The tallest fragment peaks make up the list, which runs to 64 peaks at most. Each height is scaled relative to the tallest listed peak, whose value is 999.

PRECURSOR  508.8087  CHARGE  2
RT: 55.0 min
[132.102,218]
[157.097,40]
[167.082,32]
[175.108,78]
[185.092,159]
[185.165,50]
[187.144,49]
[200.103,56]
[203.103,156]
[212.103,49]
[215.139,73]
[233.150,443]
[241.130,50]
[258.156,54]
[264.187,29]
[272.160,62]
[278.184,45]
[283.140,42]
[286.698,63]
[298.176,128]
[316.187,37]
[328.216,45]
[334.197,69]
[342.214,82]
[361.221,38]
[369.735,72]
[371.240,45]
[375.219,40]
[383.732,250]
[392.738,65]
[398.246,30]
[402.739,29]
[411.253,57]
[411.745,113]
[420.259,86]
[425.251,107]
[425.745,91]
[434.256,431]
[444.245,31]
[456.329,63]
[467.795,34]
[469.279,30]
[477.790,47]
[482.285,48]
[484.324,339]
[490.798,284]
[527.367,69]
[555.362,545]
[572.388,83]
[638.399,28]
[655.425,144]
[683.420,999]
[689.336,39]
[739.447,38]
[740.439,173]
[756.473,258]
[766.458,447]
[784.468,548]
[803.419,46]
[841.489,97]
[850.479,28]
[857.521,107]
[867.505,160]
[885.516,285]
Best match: TRLLAQTTL
Confidence: 0.99
PTMs: none
Elemental formula: C44H81N13O14
Mass error: +0.2 ppm
Intensity explained: 74%
Cleavages seen: 7 of 8
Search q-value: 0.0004
Assignments: 132.102 y1, 233.150 y2, 334.197 y3, 258.156 b2, 371.240 b3, 484.324 b4, 555.362 b5, 278.184 b5(2+), 683.420 b6, 342.214 b6(2+), 784.468 b7, 392.738 b7(2+), 885.516 b8, 215.139 y2-18, 316.187 y3-18, 444.245 y4-18, 241.130 b2-17, 766.458 b7-18, 383.732 b7-18(2+), 867.505 b8-18, 434.256 b8-18(2+), 456.329 a4, 527.367 a5, 655.425 a6, 756.473 a7, 857.521 a8, 175.108 internal-TT-28, 185.092 internal-TT-18, 200.103 internal-AQ, 203.103 internal-TT

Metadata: Biological source: Homo sapiens. Conditions of this sample: extract: HLA-I bound peptides (immunoprecipitation). Take into account that no protease digestion was applied to these peptides. Instrument = Orbitrap Fusion Lumos; fragmentation = HCD.